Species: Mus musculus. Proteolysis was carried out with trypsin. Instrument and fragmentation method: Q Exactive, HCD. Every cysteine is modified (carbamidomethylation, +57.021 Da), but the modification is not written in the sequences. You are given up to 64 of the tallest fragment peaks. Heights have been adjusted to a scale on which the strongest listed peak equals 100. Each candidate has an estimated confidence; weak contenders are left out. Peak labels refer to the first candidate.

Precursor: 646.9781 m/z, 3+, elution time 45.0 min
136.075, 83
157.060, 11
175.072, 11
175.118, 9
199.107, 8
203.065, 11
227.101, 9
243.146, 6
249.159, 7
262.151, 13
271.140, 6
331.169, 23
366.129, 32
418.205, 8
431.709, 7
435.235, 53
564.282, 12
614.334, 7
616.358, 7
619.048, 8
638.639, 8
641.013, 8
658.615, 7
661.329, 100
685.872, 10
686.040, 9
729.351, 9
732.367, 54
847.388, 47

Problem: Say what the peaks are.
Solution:
m/z 175.118: y1 +R
m/z 435.235: y3 +PY
m/z 564.282: y4 +E
m/z 661.329: y5 +P
m/z 331.169: y5²⁺
m/z 732.367: y6 +A
m/z 847.388: y7 +D
m/z 203.065: b2 +SD
m/z 366.129: b3 +Y
m/z 418.205: y3-NH3
m/z 175.072: a2
m/z 199.107: int PE-CO
m/z 227.101: int PE
m/z 136.075: imm(Y)

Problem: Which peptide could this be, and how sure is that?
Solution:
* SDYIK[GG]GSNLDAPEPYR [99%]

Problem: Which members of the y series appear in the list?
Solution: y1, y3, y4, y5, y6 and y7.

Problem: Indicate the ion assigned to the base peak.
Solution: That's y5 at m/z 661.329, in other words the last 5 residues (PEPYR), charge 1+.

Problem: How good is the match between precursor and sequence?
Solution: A theoretical m/z of 646.9779 puts the error at +0.3 ppm.